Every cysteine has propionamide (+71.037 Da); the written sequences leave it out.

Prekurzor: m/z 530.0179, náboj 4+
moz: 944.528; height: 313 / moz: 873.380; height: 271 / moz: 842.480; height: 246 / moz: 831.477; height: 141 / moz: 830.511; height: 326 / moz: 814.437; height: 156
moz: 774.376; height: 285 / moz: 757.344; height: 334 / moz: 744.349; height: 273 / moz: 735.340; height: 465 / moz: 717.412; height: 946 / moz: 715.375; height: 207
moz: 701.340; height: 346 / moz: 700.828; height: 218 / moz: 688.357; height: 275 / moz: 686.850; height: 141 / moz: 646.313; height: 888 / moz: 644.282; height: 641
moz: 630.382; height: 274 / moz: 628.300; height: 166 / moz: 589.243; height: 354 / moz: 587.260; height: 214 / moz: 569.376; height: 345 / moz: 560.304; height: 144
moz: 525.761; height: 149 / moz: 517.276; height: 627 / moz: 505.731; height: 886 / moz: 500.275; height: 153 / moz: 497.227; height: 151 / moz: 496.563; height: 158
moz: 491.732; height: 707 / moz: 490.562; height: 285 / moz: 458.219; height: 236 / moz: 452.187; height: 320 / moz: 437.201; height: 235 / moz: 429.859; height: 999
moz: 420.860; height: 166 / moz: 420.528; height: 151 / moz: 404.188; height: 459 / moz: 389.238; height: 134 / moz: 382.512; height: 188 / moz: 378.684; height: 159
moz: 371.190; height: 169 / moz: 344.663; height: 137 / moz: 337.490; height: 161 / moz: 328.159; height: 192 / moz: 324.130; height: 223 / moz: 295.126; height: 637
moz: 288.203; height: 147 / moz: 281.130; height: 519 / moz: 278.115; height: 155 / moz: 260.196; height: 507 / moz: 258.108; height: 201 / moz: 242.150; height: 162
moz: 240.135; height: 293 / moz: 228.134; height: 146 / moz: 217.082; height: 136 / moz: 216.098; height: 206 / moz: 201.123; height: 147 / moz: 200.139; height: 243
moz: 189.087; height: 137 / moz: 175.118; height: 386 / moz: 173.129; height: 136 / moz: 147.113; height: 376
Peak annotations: 147.113 = y1 +K | 260.196 = y2 +L | 389.238 = y3 +E | 630.382 = y5 +IQ | 717.412 = y6 +S | 944.528 = y8 +NI | 715.375 = y12++ | 324.130 = b3 +HGE | 452.187 = b4 +Q | 589.243 = b5 +H | 295.126 = b5++ | 344.663 = b6++ +V | 437.201 = b8++ +GQ | 505.731 = b9++ +H | 337.490 = b9+++ | 587.260 = b10++ +Y | 644.282 = b11++ +N | 429.859 = b11+++ | 700.828 = b12++ +I | 744.349 = b13++ +S | 496.563 = b13+++ | 500.275 = y4-NH3 | 735.340 = b13-H2O++ | 525.761 = parent-NH3++++ | 173.129 = IS-CO internal | 200.139 = NI-CO internal | 201.123 = IS internal | 228.134 = NI internal | 242.150 = IQ internal | 258.108 = EQ internal | 278.115 = YN internal | 371.190 = IQE internal
Peptide: HGEQHVGQHYNISIQELK (secure)
Intensity explained: 53%; Bonds covered: 13 of 17

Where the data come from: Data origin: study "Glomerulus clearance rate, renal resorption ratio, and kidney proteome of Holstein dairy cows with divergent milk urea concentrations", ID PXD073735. The sample is from Bos taurus. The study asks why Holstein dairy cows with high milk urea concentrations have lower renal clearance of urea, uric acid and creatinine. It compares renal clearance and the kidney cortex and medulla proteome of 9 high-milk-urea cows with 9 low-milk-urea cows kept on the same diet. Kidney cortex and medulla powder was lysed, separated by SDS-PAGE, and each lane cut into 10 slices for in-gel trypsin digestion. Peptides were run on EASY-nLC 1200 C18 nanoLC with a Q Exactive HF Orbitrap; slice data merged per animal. Sample conditions: strain: German Holstein; material: kidney cortex and medulla; medium: total mixed ration, 15% crude protein. Protein cleavage by trypsin. Data acquired on Q Exactive HF.